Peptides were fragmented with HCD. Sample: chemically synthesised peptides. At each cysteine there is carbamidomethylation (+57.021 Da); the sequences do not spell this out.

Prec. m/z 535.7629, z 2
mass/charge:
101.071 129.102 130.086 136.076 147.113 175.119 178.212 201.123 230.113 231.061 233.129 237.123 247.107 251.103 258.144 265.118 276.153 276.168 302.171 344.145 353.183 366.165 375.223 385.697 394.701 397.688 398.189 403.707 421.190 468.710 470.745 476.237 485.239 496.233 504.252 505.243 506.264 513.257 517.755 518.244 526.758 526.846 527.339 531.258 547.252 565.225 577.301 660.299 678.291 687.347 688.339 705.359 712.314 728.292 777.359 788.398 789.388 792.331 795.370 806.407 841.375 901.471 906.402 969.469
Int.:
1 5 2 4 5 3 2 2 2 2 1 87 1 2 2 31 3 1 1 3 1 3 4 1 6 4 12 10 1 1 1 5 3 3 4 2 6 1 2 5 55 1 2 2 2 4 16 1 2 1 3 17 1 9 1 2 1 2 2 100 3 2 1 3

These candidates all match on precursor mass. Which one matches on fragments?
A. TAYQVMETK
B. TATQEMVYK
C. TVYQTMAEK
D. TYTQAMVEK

Answer: D
Matched b and y ions stand at 3 for A, 3 for B, 6 for C and 14 for D.

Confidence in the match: 0.99
Identified fragments:
  101.071 imm Q
  129.102 y1-H2O
  130.086 y1-NH3
  136.076 imm Y
  147.113 y1
  230.113 TQ internal
  237.123 a2
  247.107 b2-H2O
  258.144 y2-H2O
  265.118 b2
  276.153 y2
  353.183 y6^2
  366.165 b3
  375.223 y3
  394.701 y7-H2O^2
  403.707 y7^2
  476.237 y8-H2O^2
  485.239 y8^2
  506.264 y4
  526.758 prec-H2O^2
  547.252 b5-H2O
  577.301 y5
  678.291 b6-H2O
  687.347 y6-H2O
  688.339 y6-NH3
  705.359 y6
  777.359 b7-H2O
  788.398 y7-H2O
  789.388 y7-NH3
  795.370 b7
  806.407 y7
  906.402 b8-H2O
  969.469 y8